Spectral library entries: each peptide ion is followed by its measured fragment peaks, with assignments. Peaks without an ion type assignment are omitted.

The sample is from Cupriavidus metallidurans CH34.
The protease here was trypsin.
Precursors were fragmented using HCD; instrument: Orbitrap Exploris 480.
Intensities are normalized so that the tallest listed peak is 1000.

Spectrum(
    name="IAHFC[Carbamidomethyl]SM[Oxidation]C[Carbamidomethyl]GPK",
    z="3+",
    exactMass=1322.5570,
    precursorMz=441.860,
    msms=[(147.113, 767, "y1"), (244.166, 834, "y2"), (301.189, 495, "y3"), (322.187, 301, "b3"), (356.172, 410, "internal AHF"), (461.218, 303, "y4"), (570.229, 318, "y9++"), (938.386, 1000, "y8-CH4SO"), (1002.385, 296, "y8")]
)
Estimated probability: 99%

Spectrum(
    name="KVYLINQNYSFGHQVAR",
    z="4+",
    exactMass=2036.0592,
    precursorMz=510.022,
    msms=[(175.119, 606, "y1"), (246.156, 324, "y2"), (305.673, 601, "y5++"), (334.186, 470, "y6++"), (345.222, 421, "y3"), (391.237, 367, "b3"), (407.719, 583, "y7++"), (451.236, 458, "y8++"), (473.283, 763, "y4"), (476.326, 367, "a4"), (504.318, 887, "b4"), (610.341, 377, "y5"), (617.407, 301, "b5"), (667.364, 1000, "y6"), (814.433, 593, "y7"), (901.466, 654, "y8")]
)
Estimated probability: 99%

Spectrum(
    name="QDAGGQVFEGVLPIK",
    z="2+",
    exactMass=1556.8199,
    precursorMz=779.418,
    msms=[(183.149, 264, "internal LP-CO"), (211.143, 273, "internal LP"), (216.098, 200, "a2"), (226.083, 237, "b2-H2O"), (243.107, 219, "internal GGQ"), (244.093, 399, "b2"), (260.198, 243, "y2"), (298.103, 228, "b3-NH3"), (314.144, 184, "internal AGGQ"), (315.130, 256, "b3"), (354.140, 175, "b4-H2O"), (357.249, 1000, "y3"), (412.145, 198, "b5-NH3"), (429.167, 189, "b5"), (470.335, 308, "y4"), (540.200, 231, "b6-NH3"), (626.423, 221, "y6"), (639.277, 273, "b7-NH3"), (902.529, 394, "y8"), (1001.606, 195, "y9"), (1070.493, 175, "b11-H2O"), (1169.663, 159, "y11-NH3"), (1183.569, 231, "b12-H2O")]
)
Estimated probability: 99%